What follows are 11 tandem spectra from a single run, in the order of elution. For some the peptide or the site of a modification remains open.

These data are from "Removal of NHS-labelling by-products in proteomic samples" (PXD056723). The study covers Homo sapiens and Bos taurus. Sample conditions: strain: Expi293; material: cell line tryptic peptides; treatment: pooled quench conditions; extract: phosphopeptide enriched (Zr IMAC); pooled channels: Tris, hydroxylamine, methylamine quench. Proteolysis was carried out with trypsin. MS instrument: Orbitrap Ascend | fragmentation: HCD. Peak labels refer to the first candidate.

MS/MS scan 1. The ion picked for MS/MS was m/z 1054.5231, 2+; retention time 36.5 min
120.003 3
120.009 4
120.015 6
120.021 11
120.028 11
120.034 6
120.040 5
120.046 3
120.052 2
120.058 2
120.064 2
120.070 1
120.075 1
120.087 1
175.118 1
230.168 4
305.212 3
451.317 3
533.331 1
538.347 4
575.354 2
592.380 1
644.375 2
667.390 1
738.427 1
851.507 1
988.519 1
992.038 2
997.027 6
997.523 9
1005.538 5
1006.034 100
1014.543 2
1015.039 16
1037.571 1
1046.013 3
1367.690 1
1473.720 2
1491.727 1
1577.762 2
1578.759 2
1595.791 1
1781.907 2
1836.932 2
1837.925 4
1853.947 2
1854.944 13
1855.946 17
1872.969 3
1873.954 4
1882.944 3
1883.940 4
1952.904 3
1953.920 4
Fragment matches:
y1 +K[+304.2071]: 451.32
y2 +S: 538.35
y3 +E: 667.39
y4 +A: 738.43
y5 +L: 851.51
y7 +GE: 1037.57
b2 +[+304.2071]-NR: 575.35
b3-H3PO4: 644.38
precursor-H3PO4^2+: 1005.54
precursor-NH3^2+: 1046.01
tag ion: 305.21
Interpretation: [+304.2071]-NRS[+79.9663]AEEGELAESK[+304.2071]
Conf.: fairly high
Elemental formula: C72[13C]14H145N20[15N]4O34P; Source protein: 182 kDa tankyrase-1-binding protein (TNKS1BP1, Q9C0C2); Residues: 1664-1676; Precursor neutral mass: 2107.032 Da; Residues whose order the peaks leave open: N1-R2, S3-E6, G7-E8

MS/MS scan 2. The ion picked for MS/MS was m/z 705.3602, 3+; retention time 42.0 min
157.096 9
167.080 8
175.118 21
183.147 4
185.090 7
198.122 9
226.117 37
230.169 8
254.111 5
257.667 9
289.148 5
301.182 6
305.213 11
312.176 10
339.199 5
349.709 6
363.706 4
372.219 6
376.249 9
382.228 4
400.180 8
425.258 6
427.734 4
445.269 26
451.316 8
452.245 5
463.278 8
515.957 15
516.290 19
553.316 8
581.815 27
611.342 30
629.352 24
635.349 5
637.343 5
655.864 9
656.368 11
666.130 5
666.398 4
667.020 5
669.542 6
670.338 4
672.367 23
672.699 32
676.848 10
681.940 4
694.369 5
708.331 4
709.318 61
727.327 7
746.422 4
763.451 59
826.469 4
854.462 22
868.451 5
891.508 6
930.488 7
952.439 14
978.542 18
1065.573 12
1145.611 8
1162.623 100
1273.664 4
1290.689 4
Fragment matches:
y1 +R: 175.12
y2 +H: 312.18
y3 +I: 425.26
y4 +Q: 553.32
y5 +L: 666.40
y6 +P: 763.45
y6^2+: 382.23
y7 +Q: 891.51
y8 +S: 978.54
y9 +S: 1065.57
y10 +P: 1162.62
y10^2+: 581.82
y11 +Q: 1290.69
y12^2+ +P: 694.37
b1 +[+304.2071]-A: 376.25
b4 +S[+79.9663]PS: 727.33
b6 +PQ: 952.44
y6-NH3: 746.42
y11-NH3: 1273.66
b2-H3PO4: 445.27
b4-H3PO4: 629.35
b4-H2O: 709.32
b6-H3PO4: 854.46
precursor-H3PO4^3+: 672.70
int(PS-CO): 157.10
int(PS-H2O): 167.08
int(PS): 185.09
int(PQ-CO): 198.12
int(PQ): 226.12
int(QPL): 339.20
int(QPSS): 400.18
tag ion: 305.21
Interpretation: [+304.2071]-AS[+79.9663]PSPQPSSQPLQIHR
Conf.: medium
Other contenders: [+304.2071]-ASPS[+79.9663]PQPSSQPLQIHR (very low)
Same sequence; the site is what is uncertain.
Precursor neutral mass: 2113.059 Da

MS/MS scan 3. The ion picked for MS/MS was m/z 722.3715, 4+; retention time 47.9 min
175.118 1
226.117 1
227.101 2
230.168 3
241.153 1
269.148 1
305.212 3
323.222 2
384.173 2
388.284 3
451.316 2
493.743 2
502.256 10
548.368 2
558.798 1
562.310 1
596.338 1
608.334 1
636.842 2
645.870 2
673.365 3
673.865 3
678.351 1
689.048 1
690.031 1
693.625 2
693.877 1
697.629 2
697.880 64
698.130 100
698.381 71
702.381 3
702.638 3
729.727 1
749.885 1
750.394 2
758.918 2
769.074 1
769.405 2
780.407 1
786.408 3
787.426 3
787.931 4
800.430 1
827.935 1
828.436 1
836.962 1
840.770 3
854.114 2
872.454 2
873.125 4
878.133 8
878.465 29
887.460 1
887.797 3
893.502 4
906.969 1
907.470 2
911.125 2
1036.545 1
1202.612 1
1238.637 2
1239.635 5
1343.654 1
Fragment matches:
y1 +K[+304.2071]: 451.32
y9^2+: 596.34
y10^2+ +V: 645.87
y12^2+ +PE: 758.92
y13^2+ +G: 787.43
y14^2+ +V: 836.96
y15^2+ +L: 893.50
b7-H3PO4^2+: 502.26
b8-H3PO4^2+: 558.80
b9-H3PO4^2+: 608.33
b10-H3PO4^2+: 636.84
b12-H3PO4^2+: 749.89
b14-H3PO4^2+: 827.94
b16-H3PO4^2+: 906.97
precursor-H3PO4^4+: 697.88
tag ion: 305.21
precursor-H3PO4^4+ 13C: 698.13
precursor-H3PO4^4+ 13C2: 698.38
y13^2+ 13C: 787.93
b14-H3PO4^2+ 13C: 828.44
b16-H3PO4^2+ 13C: 907.47
Interpretation: [+304.2071]-S[+79.9663]AASREDLVGPEVGASPQSGRK[+304.2071]
Conf.: low
Other contenders: [+304.2071]-SAAS[+79.9663]REDLVGPEVGASPQSGRK[+304.2071] (very low)
Same sequence; the site is what is uncertain.
Precursor neutral mass: 2885.457 Da

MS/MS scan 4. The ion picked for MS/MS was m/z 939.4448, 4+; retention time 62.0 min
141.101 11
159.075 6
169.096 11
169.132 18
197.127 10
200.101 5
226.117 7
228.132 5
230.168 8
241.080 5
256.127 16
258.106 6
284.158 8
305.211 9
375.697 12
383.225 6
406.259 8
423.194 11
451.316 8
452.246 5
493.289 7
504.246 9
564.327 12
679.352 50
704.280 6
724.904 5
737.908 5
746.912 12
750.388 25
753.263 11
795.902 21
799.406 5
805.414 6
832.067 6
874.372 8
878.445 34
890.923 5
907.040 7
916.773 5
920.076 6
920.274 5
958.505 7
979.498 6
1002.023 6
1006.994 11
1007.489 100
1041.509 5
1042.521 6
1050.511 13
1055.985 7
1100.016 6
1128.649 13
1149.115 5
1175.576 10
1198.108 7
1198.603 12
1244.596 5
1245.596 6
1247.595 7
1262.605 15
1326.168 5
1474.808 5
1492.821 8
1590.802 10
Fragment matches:
y1 +K[+304.2071]: 451.32
y6: 1128.65
y10: 1590.80
y10^2+: 795.90
y14^2+: 1055.99
y21^3+: 916.77
b1 +[+304.2071]-T: 406.26
b2 +S: 493.29
b3 +A: 564.33
b4 +D: 679.35
b5 +A: 750.39
b6 +Q: 878.45
b7 +E: 1007.49
b9 +PA: 1175.58
b10 +S: 1262.61
y10-H3PO4: 1492.82
y10-H3PO4^2+: 746.91
y14-H3PO4^2+: 1006.99
y15-H3PO4^2+: 1050.51
y18-H3PO4^2+: 1198.11
b10-H2O: 1244.60
a7: 979.50
int(PA-CO): 141.10
int(SA): 159.08
int(PA): 169.10
int(PV-CO): 169.13
int(PV): 197.13
int(AQ): 200.10
int(PQ): 226.12
int(PAS): 256.13
int(QE): 258.11
int(SPV): 284.16
int(SPVV): 383.23
int(PASPV): 452.25
tag ion: 305.21
y18-H3PO4^2+ 13C: 1198.60
b10-H2O 13C: 1245.60
Interpretation: [+304.2071]-TSADAQEPASPVVSPQQS[+79.9663]PPTS[+79.9663]PHTWRK[+304.2071]
Conf.: fairly high
Other contenders: [+304.2071]-TSADAQEPASPVVSPQQS[+79.9663]PPT[+79.9663]SPHTWRK[+304.2071] (very low)
Same sequence; the site is what is uncertain.
Elemental formula: C145[13C]14H252N40[15N]4O56P2; Source protein: RalBP1-associated Eps domain-containing protein 1 (REPS1, Q96D71); Residues: 153-180; Precursor neutral mass: 3753.750 Da; Residues whose order the peaks leave open: P8-A9, P11-S14, P15-S18, P19-S22, P23-R27

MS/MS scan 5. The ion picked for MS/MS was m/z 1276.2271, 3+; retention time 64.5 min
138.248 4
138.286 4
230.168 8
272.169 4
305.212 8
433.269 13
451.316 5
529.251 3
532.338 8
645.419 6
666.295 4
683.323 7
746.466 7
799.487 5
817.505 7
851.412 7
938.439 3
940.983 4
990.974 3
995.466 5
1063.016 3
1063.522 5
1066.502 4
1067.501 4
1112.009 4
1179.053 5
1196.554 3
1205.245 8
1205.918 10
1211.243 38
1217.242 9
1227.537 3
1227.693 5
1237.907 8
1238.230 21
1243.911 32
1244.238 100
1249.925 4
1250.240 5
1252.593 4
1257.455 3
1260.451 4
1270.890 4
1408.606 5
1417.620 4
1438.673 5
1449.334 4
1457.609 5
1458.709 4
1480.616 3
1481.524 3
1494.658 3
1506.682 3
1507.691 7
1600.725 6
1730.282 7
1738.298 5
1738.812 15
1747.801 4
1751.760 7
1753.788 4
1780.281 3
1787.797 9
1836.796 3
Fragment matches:
y2 +PR: 272.17
y4 +PC[+57.0215]: 529.25
y6 +PG: 683.32
y8 +PA: 851.41
y9 +S: 938.44
y10 +G: 995.47
y11 +A: 1066.50
b1 +[+304.2071]-Q: 433.27
b2 +V: 532.34
b3 +L: 645.42
b4 +T: 746.47
b5 +A: 817.51
b18^2+: 1112.01
y6-NH3: 666.30
y15-H3PO4: 1506.68
b5-H2O: 799.49
b16-H3PO4^2+: 940.98
b18-H3PO4^2+: 1063.02
b29-H3PO4^2+: 1600.73
tag ion: 305.21
b18-H3PO4^2+ 13C: 1063.52
y11 13C: 1067.50
Interpretation: [+304.2071]-QVLTAPGS[+79.9663]AGQPRSEDEDS[+79.9663]LEEAGSPAPGPC[+57.0215]PR
Conf.: medium
Other contenders: [+304.2071]-QVLTAPGSAGQPRS[+79.9663]EDEDS[+79.9663]LEEAGSPAPGPC[+57.0215]PR (very low)
Same sequence; the site is what is uncertain.
Source protein: Kelch domain-containing protein 4 (KLHDC4, Q8TBB5); Residues: 400-432; Precursor neutral mass: 3825.659 Da

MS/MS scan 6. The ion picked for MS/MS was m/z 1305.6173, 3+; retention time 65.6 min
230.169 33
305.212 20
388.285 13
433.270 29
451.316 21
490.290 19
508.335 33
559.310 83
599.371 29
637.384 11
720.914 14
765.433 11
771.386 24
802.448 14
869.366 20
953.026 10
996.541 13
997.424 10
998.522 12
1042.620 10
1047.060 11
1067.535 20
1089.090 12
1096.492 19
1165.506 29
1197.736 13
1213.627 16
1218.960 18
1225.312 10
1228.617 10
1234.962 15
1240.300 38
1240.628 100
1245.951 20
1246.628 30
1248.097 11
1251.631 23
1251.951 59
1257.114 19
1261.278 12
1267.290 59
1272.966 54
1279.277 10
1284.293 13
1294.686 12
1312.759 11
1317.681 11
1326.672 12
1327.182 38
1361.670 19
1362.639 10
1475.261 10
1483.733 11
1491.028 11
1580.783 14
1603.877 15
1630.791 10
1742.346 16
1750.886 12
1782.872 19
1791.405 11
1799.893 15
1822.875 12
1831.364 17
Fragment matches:
y1 +K[+304.2071]: 451.32
y2 +G: 508.34
y3 +E: 637.38
y4 +Q: 765.43
y5 +K[+304.2071]: 1197.74
y5^2+: 599.37
y6 +D: 1312.76
y7^2+ +Q: 720.91
y8 +Y: 1603.88
y8^2+: 802.45
y11^2+ +TSL: 953.03
y12^2+ +S: 996.54
y13^2+ +T: 1047.06
y16^2+ +SEM[+15.9949]: 1228.62
y18^2+ +PV: 1326.67
b1 +[+304.2071]-Q: 433.27
b2 +G: 490.29
b5 +S[+79.9663]PD: 869.37
b6 +Q: 997.42
b7 +V: 1096.49
y18-CH4SO^2+: 1294.69
y18-H2O^2+: 1317.68
y23-H3PO4^2+: 1580.78
b3-H3PO4: 559.31
b5-H3PO4: 771.39
b7-H3PO4: 998.52
b8-H3PO4: 1165.51
precursor-H3PO4^3+: 1272.97
tag ion: 305.21
Interpretation: [+304.2071]-QGS[+79.9663]PDQVS[+79.9663]PVSEM[+15.9949]TSTSLYQDK[+304.2071]QEGK[+304.2071]
Conf.: high
Elemental formula: C141[13C]21H265N35[15N]6O63P2S; Source protein: Microtubule-associated protein 1B (MAP1B, P46821); Residues: 1436-1461; Precursor neutral mass: 3913.830 Da; Residues whose order the peaks leave open: S3-D5, P9-V10, S11-M13, T16-L18

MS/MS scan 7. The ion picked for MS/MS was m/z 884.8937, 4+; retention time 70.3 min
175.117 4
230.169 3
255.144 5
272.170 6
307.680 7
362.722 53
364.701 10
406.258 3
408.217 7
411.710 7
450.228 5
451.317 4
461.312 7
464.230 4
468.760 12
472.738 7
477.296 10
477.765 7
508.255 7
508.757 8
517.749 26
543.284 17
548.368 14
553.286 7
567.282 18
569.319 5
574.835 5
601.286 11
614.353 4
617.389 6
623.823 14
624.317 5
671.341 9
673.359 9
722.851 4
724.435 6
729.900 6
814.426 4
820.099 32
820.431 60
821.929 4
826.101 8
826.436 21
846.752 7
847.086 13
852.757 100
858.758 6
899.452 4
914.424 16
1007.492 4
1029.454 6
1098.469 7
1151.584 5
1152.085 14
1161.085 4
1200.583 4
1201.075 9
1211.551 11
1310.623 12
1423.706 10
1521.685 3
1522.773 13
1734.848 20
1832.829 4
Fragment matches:
y1 +K[+304.2071]: 451.32
y2 +P: 548.37
y5 +PSS[+79.9663]: 899.45
y5^2+: 450.23
b1 +[+304.2071]-T: 406.26
b2 +A: 477.30
b3 +H: 614.35
b3^2+: 307.68
b4^2+ +N: 364.70
b5^2+ +S: 408.22
b6^2+ +E: 472.74
b7^2+ +A: 508.26
b9^2+ +AD: 601.29
y3-H3PO4: 617.39
b7^2+ 13C: 508.76
Interpretation: [+304.2071]-TAHNSEAADLEES[+79.9663]FNEHELEPSS[+79.9663]PK[+304.2071]
Conf.: fairly high
Elemental formula: C132[13C]14H226N34[15N]4O59P2; Precursor neutral mass: 3535.546 Da; Residues whose order the peaks leave open: A8-D9, L10-E20, P21-S23

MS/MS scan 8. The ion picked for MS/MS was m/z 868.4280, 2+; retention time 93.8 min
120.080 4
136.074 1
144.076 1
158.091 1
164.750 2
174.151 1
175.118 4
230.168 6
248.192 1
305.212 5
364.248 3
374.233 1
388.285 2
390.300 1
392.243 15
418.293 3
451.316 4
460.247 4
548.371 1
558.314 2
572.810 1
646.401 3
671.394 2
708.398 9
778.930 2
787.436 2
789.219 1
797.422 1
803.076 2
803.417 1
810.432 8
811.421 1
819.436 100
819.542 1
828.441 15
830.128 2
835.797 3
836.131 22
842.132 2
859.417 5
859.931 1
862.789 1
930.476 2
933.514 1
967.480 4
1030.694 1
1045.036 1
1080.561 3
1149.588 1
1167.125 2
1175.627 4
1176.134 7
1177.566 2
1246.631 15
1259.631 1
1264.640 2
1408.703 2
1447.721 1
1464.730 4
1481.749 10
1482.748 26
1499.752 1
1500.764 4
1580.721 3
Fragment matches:
y1 +R: 175.12
y6: 708.40
y9 +GSD: 967.48
y10 +L: 1080.56
b1 +[+304.2071]-S: 392.24
y1-NH3: 158.09
y11-H3PO4: 1149.59
y12-H3PO4: 1246.63
b3-H3PO4: 558.31
b4-H3PO4: 671.39
b7-H3PO4: 930.48
a1: 364.25
precursor-H3PO4^2+: 819.44
precursor-H2O^2+: 859.42
imm F: 120.08
tag ion: 305.21
Interpretation: [+304.2071]-SPS[+79.9663]LGSDLTFATR
Conf.: medium
Other contenders: [+304.2071]-S[+79.9663]PSLGSDLTFATR (very low)
Same sequence; the site is what is uncertain.
Precursor neutral mass: 1734.841 Da

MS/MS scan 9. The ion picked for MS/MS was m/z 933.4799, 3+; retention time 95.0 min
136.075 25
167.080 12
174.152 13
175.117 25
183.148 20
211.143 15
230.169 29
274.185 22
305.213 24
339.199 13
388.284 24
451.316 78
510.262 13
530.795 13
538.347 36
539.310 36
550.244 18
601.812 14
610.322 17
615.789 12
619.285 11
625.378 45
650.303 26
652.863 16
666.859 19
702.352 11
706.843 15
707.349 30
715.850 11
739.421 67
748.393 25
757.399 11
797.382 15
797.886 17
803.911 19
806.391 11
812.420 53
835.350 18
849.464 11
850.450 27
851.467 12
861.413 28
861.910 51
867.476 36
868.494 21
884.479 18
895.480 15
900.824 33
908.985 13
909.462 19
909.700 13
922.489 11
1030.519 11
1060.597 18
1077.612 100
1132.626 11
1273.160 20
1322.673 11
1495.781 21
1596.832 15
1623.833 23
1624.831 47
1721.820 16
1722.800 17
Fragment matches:
y1 +K[+304.2071]: 451.32
y2 +S: 538.35
y3 +S: 625.38
y4 +N: 739.42
y5 +Q: 867.48
y7 +PL: 1077.61
y7^2+: 539.31
b7^2+: 615.79
b9^2+ +SL: 715.85
b10^2+ +Y: 797.38
b11 +Q: 1721.82
b11^2+: 861.41
y5-H2O: 849.46
y5-NH3: 850.45
y7-NH3: 1060.60
y7-NH3^2+: 530.80
b6-H3PO4^2+: 510.26
b6-H2O^2+: 550.24
b8-H3PO4^2+: 610.32
b8-H2O^2+: 650.30
b9-H3PO4^2+: 666.86
b9-H2O^2+: 706.84
b10-H3PO4: 1495.78
b10-H3PO4^2+: 748.39
b11-H3PO4: 1623.83
b11-H3PO4^2+: 812.42
precursor-H3PO4^3+: 900.82
int(PL-CO): 183.15
int(PL): 211.14
int(QPL): 339.20
imm Y: 136.08
tag ion: 305.21
b10^2+ 13C: 797.89
b11^2+ 13C: 861.91
Interpretation: [+304.2071]-RLSC[+57.0215]S[+79.9663]ELSLYQPLQNSSK[+304.2071]
Conf.: medium
Other contenders: [+304.2071]-RLS[+79.9663]C[+57.0215]SELSLYQPLQNSSK[+304.2071] (very low)
Same sequence; the site is what is uncertain.
Source protein: Tyrosine-protein phosphatase non-receptor type 13 (PTPN13, Q12923); Residues: 934-951; Precursor neutral mass: 2797.418 Da

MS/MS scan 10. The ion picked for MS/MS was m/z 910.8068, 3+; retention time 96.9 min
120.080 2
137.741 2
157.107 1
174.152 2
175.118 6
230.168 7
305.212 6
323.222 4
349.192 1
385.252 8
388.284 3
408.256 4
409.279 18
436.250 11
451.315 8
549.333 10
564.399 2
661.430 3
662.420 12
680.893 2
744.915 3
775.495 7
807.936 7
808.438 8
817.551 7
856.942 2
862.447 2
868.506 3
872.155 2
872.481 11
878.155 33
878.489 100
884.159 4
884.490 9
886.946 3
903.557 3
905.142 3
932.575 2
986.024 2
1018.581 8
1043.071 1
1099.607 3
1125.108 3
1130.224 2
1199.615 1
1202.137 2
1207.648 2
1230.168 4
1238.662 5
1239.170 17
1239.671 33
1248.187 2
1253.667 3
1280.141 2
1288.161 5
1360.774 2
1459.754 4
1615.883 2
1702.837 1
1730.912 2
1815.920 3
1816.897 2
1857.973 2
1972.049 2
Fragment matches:
y1 +R: 175.12
y3 +PL: 385.25
y4 +K[+304.2071]: 817.55
y4^2+: 409.28
y5 +D: 932.58
y9: 1360.77
y9^2+: 680.89
y10^2+ +Q: 744.92
b1 +[+304.2071]-M: 436.25
b2 +I: 549.33
b3 +L: 662.42
b4 +I: 775.50
b5 +Q: 903.56
b6 +D: 1018.58
y1-H2O: 157.11
y12-H3PO4^2+: 807.94
y14-H3PO4: 1857.97
y15-H3PO4^2+: 986.02
b14-H3PO4: 1815.92
a1: 408.26
precursor-H3PO4^3+: 878.16
precursor-NH3^3+: 905.14
tag ion: 305.21
y12-H3PO4^2+ 13C: 808.44
precursor-H3PO4^3+ 13C: 878.49
Interpretation: [+304.2071]-MILIQDGS[+79.9663]QNTNVDK[+304.2071]PLR
Conf.: high
Elemental formula: C102[13C]14H199N28[15N]4O38PS; Precursor neutral mass: 2729.399 Da; Residues whose order the peaks leave open: G7-S8, N10-V13, P16-L17

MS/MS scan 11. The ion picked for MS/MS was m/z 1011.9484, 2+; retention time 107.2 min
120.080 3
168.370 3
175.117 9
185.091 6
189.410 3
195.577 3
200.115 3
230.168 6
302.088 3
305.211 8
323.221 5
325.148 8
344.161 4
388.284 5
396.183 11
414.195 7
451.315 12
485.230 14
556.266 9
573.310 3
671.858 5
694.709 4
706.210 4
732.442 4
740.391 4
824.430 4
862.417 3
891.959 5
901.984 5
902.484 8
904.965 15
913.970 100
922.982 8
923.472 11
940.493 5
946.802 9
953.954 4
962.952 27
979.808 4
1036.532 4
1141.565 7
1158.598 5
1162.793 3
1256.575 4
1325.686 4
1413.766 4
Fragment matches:
y1 +R: 175.12
b2 +[+42.0106]-AA: 185.09
b5 +GTA: 414.20
b6 +A: 485.23
b7 +A: 556.27
b9 +LA: 740.39
y10-H3PO4: 1256.58
b4-H2O: 325.15
b5-H2O: 396.18
precursor-H3PO4^2+: 962.95
imm F: 120.08
Interpretation: [+42.0106]-AAGTAAALAFLS[+79.9663]QES[+79.9663]RTR
Conf.: low
Other contenders: [+42.0106]-AAGTAAALAFLSQES[+79.9663]RT[+79.9663]R (very low); [+42.0106]-AAGTAAALAFLS[+79.9663]QESRT[+79.9663]R (very low)
Same sequence; the site is what is uncertain.
Source protein: Nucleoplasmin-3 (NPM3, O75607); Residues: 2-19; Precursor neutral mass: 2021.882 Da